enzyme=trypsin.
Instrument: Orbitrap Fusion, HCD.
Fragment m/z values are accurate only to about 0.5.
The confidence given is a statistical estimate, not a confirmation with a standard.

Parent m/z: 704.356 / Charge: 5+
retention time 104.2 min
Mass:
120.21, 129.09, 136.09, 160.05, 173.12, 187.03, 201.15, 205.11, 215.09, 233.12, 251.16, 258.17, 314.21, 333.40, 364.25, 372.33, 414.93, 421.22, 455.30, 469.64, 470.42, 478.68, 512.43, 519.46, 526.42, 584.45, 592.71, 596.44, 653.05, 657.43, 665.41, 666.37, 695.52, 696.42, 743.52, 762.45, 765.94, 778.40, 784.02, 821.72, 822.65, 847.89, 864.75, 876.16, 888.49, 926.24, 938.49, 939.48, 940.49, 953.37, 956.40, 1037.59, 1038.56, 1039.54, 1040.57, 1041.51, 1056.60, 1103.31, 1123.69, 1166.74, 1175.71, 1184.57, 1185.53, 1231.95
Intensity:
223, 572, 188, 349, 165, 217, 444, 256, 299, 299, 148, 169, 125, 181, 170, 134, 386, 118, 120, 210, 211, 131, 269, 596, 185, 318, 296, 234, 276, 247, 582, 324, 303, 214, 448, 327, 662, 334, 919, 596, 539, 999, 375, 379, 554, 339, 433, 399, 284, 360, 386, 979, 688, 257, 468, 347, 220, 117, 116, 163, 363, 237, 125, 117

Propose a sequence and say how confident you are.
MTLLHFLAELCENDHPEVLKFPDELAHVEK
Probability: 0.99

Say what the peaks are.
y9 at 1037.59, y20³⁺ at 784.02, y9+i at 1038.56, y9²⁺ at 519.46, y21³⁺ at 821.72, b17³⁺ at 665.41, y1-H2O at 129.09, y23³⁺ at 888.49, b6 at 743.52, y15²⁺ at 876.16, y22³⁺ at 864.75, y15³⁺ at 584.45, b2 at 233.12, b2-H2O at 215.09, y10²⁺ at 592.71, y4 at 512.43, a2 at 205.11, y10 at 1184.57, b5 at 596.44, Imm-F at 120.21, b9 at 1056.60, y2-H2O at 258.17, b6²⁺ at 372.33, y10+i at 1185.53, y21²⁺ at 1231.95, y19²⁺ at 1123.69

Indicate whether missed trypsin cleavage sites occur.
Total missed: 1 (after K20).

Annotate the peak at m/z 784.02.
That peak, m/z 784.02, is y20³⁺: the last 20 residues (CENDHPEVLKFPDELAHVEK), charge 3+.

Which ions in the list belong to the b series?
b2, b5, b6, b9 and b17.